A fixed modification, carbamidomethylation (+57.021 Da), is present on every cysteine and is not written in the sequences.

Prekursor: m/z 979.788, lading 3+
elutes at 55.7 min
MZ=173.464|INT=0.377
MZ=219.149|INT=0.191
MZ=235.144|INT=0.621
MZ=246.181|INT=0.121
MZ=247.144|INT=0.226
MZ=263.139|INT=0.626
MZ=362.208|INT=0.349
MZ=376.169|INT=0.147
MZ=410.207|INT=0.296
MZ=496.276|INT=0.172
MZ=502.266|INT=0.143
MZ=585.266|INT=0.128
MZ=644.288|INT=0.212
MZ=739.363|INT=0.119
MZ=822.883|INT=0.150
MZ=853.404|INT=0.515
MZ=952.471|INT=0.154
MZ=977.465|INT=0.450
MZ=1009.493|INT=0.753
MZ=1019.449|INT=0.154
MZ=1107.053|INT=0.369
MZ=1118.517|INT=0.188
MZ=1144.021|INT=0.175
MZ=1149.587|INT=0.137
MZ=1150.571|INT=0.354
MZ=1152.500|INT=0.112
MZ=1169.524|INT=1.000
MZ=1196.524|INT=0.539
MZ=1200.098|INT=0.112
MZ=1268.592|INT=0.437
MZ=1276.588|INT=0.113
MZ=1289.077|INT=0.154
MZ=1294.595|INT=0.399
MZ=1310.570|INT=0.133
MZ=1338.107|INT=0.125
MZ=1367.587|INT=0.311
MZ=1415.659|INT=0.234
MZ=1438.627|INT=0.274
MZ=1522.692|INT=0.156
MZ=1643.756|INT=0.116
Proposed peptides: {"YVVMSAPSKDDTPMFVCGVNQDSYVK": "99%"}
Elemental formula: C128H197N31O42S3
Monoisotopic mass: 2936.3395 Da
Matched intensity: 63%
Bond coverage: 13 of 25
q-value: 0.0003
Order not shown by the fragments: Y1-V2, M4-A6, P7-T12, P13-M14, Q21-D22, S23-Y24, V25-K26
Explained peaks: 246.181 y2, 496.276 y4, 739.363 y6, 853.404 y7, 952.471 y8, 1009.493 y9, 1169.524 y10, 585.266 y10^2, 1268.592 y11, 1415.659 y12, 1643.756 y14, 1144.021 y20^2, 1338.107 y24^2, 263.139 b2, 362.208 b3, 1294.595 b12, 1522.692 b14, 1152.500 y10-NH3, 1276.588 b12-H2O, 235.144 a2, 219.149 int. FV-CO, 247.144 int. FV, 376.169 int. PMF, 644.288 int. PSKDDT

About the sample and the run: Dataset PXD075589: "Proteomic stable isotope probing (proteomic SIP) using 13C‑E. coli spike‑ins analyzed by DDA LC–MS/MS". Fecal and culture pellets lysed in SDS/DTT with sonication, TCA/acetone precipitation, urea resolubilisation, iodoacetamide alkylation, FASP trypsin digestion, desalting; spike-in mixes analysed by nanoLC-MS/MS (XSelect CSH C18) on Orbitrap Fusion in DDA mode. The sample: organism: mouse gut microbiome with Escherichia coli spike-in; material: feces peptides spiked with E. coli peptides; treatment: 13C-labeled E. coli peptide spike-in; dose: 2 atom% 13C. Proteins were subjected to digestion with trypsin. Acquired on Orbitrap Fusion with HCD.